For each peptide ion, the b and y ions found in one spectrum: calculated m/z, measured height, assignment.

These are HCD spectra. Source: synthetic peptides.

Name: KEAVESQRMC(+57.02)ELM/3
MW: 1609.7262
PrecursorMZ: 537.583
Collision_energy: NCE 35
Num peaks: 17
150.0583 100 y1+
258.1448 11 b2+
263.1424 11 y2+
329.1819 10 b3+
392.1850 1 y3+
420.1823 1 y6++
428.2504 14 b4+
464.7460 13 b8++
530.2662 13 b9++
557.2930 7 b5+
610.2816 30 b10++
644.3250 2 b6+
674.8029 71 b11++
731.3448 10 b12++
772.3835 2 b7+
928.4847 1 b8+
1348.5984 2 b11+

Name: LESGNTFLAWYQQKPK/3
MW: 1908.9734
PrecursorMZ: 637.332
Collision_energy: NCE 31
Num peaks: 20
147.1128 30 y1+
243.1339 87 b2+
244.1656 67 y2+
372.2605 21 y3+
500.3191 9 y4+
524.7823 13 y8++
581.3244 13 y9++
628.3777 19 y5+
654.8586 13 y10++
705.3824 17 y11++
749.3464 8 b7+
762.4039 13 y12++
790.9146 16 y13++
791.4410 53 y6+
834.4307 100 y14++
898.9520 38 y15++
977.5203 51 y7+
1048.5575 53 y8+
1161.6415 25 y9+
1308.7100 17 y10+

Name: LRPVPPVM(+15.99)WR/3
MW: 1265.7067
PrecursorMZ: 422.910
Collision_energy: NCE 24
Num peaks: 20
175.1190 7 y1+
233.6604 4 b4++
254.6205 1 y3++
270.1924 4 b2+
282.1868 65 b5++
330.7132 58 b6++
352.6811 4 y5++
361.1983 6 y2+
367.2452 3 b3+
380.2474 1 b7++
401.2074 26 y6++
453.7651 1 b8++
466.3136 100 b4+
508.2337 35 y3+
563.3664 6 b5+
607.3021 16 y4+
660.4191 23 b6+
704.3549 52 y5+
759.4875 2 b7+
801.4076 2 y6+

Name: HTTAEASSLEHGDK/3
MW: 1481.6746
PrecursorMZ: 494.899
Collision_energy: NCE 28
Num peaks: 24
147.1128 35 y1+
228.6137 14 y4++
239.1139 61 b2+
306.1428 9 b6++
319.1612 35 y3+
349.6770 29 y6++
393.1931 61 y7++
411.1987 40 b4+
436.7090 77 y8++
456.2201 59 y4+
472.2276 34 y9++
540.2413 92 b5+
572.2675 14 y11++
582.7676 18 b11++
585.2627 100 y5+
611.2784 98 b6+
622.7913 51 y12++
668.7918 67 b13++
673.3151 51 y13++
698.3468 69 y6+
785.3788 99 y7+
872.4108 69 y8+
943.4479 29 y9+
1027.4691 14 b10+

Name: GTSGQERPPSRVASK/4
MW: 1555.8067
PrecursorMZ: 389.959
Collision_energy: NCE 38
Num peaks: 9
147.1128 51 y1+
159.0764 35 b2+
234.1448 16 y2+
372.7218 17 y7++
563.8200 93 y10++
627.8493 41 y11++
656.3600 100 y12++
744.4363 26 y7+
841.4890 46 y8+

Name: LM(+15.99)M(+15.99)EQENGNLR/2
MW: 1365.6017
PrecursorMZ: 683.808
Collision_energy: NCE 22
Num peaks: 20
175.1190 27 y1+
261.1267 78 b2+
288.2030 16 y2+
402.2459 9 y3+
408.1621 24 b3+
459.2674 30 y4+
537.2047 30 b4+
553.7484 34 y9++
573.3104 40 y5+
627.2661 63 y10++
665.2633 24 b5+
702.3529 47 y6+
794.3059 19 b6+
830.4115 40 y7+
908.3488 11 b7+
959.4541 30 y8+
965.3703 4 b8+
1079.4132 5 b9+
1106.4895 100 y9+
1192.4973 8 b10+

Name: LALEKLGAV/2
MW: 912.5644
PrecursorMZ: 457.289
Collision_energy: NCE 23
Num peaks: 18
118.0863 5 y1+
185.1284 53 b2+
189.1234 2 y2+
246.1448 1 y3+
298.2125 6 b3+
359.2289 1 y4+
365.2289 27 y7++
398.7500 1 b8++
400.7475 3 y8++
427.2551 2 b4+
487.3239 11 y5+
555.3501 2 b5+
616.3665 33 y6+
668.4341 1 b6+
725.4556 2 b7+
729.4505 100 y7+
796.4927 7 b8+
800.4876 35 y8+

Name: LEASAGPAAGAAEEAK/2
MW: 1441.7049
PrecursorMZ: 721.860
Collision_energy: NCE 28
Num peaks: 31
147.1128 19 y1+
218.1499 22 y2+
243.1339 66 b2+
314.1711 28 b3+
347.1925 5 y3+
401.2031 12 b4+
409.2061 3 y9++
457.7325 18 y10++
472.2402 10 b5+
476.2351 5 y4+
486.2433 13 y11++
521.7618 9 y12++
529.2617 11 b6+
547.2722 11 y5+
565.2778 8 y13++
600.7964 19 y14++
618.3093 4 y6+
665.3177 4 y15++
675.3308 41 y7+
746.3679 24 y8+
768.3887 5 b9+
817.4050 8 y9+
896.4472 11 b11+
914.4578 78 y10+
971.4792 100 y11+
1042.5164 36 y12+
1096.5270 5 b13+
1129.5483 28 y13+
1200.5854 26 y14+
1225.5696 7 b14+
1296.6067 5 b15+

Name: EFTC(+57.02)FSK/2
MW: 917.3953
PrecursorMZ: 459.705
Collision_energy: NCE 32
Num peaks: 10
147.1128 40 y1+
234.1448 98 y2+
271.1256 4 y4++
277.1183 5 b2+
321.6494 12 y5++
381.2133 100 y3+
395.1836 1 y6++
541.2439 90 y4+
642.2916 95 y5+
789.3600 5 y6+

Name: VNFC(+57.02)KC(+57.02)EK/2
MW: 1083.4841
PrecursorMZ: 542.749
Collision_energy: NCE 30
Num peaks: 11
147.1128 63 y1+
214.1186 83 b2+
276.1554 11 y2+
361.1870 21 b3+
436.1860 97 y3+
436.1937 97 y6++
493.2151 100 y7++
564.2810 22 y4+
724.3116 55 y5+
871.3801 80 y6+
985.4230 24 y7+